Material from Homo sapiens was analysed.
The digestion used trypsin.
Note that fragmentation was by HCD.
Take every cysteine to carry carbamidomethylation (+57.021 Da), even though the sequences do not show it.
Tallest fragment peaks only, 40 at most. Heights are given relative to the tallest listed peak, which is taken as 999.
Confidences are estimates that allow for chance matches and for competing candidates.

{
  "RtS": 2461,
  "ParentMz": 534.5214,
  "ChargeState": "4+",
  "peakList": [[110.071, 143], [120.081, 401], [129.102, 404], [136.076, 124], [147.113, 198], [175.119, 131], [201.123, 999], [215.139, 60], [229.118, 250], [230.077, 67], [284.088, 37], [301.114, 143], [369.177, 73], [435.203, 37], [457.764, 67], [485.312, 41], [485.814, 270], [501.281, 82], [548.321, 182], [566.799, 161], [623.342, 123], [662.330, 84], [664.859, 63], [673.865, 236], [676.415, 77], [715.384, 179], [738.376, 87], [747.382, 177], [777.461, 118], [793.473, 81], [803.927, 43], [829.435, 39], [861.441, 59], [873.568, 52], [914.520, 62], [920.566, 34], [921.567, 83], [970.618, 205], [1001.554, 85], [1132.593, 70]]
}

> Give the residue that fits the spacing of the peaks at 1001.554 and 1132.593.
Peak-to-peak difference 131.039; matches methionine (M), residue mass 131.040.

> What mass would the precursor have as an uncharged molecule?
By the relation M = (m/z − 1.00728) × 4, M is 2134.056 Da.

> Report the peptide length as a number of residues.
18 residues.

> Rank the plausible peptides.
1. DLANDIM(+15.99)TLMSHTKPYIR - almost certain, 99%

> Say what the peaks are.
201.12 a2
229.12 b2
673.87 y11²⁺
548.32 y4
715.38 y12-CH4SO²⁺
747.38 y12²⁺
566.80 y9²⁺
110.07 imm. H
301.11 int AND
175.12 y1
136.08 imm. Y
623.34 y10²⁺
777.46 y6
738.38 y12-H2O²⁺
1001.55 y8
501.28 y8²⁺
676.42 y5
1132.59 y9
457.76 y7²⁺
230.08 int ND
664.86 y11-H2O²⁺
914.52 y7
215.14 int TL
861.44 y14²⁺
803.93 y13²⁺
829.44 y14-CH4SO²⁺

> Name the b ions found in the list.
b2.